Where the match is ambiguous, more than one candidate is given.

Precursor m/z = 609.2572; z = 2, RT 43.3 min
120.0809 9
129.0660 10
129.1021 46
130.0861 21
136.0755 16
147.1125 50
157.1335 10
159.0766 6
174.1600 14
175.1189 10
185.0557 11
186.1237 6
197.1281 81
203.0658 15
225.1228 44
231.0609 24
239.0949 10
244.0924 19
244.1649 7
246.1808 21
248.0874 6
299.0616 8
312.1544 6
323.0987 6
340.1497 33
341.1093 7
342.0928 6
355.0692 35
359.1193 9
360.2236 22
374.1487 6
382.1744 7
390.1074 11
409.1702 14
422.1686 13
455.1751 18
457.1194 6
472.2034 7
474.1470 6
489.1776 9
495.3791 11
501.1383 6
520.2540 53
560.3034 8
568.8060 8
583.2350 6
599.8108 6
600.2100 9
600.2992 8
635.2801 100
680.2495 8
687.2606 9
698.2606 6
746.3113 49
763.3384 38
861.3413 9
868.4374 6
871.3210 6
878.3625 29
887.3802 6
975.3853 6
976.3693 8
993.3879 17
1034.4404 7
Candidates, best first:
* [Gln->pyro-Glu]-QIDDQDC[Carbamidomethyl]NVK	99%
Modifications: cyclisation to pyroglutamate on the N-terminus and carbamidomethylation on C7; Molecular formula: C48H76N14O21S; Cleavages seen: 8 of 9; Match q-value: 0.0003; Protein match: Probable circularly permuted 1,3-beta-glucanase TOS1 (TOS1, A0A1D8PJA8); Residues: 107-116; Observed mass: 1216.500 Da; Order not shown by the fragments: Q1-I2
Fragment ions:
mz,ion
147.1125,y1
246.1808,y2
360.2236,y3
520.2540,y4
635.2801,y5
763.3384,y6
382.1744,y6^2
878.3625,y7
993.3879,y8
225.1228,b2
340.1497,b3
455.1751,b4
583.2350,b5
698.2606,b6
129.1021,y1-H2O
130.0861,y1-NH3
746.3113,y6-NH3
861.3413,y7-NH3
975.3853,y8-H2O
976.3693,y8-NH3
680.2495,b6-H2O
197.1281,a2
312.1544,a3
203.0658,int DD-CO
231.0609,int DD
244.0924,int DQ
359.1193,int DDQ
374.1487,int C[Carbamidomethyl]NV
390.1074,int DC[Carbamidomethyl]N
472.2034,int IDDQ
474.1470,int DDQD
489.1776,int DC[Carbamidomethyl]NV

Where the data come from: Taxonomy: Candida albicans. Conditions of this sample: strain: SC5314; material: biofilm-derived extracellular vesicles; medium: RPMI 1640 with HEPES; time: 48 h biofilm growth. enzyme=trypsin. Measurements were performed with Q Exactive HF as the instrument.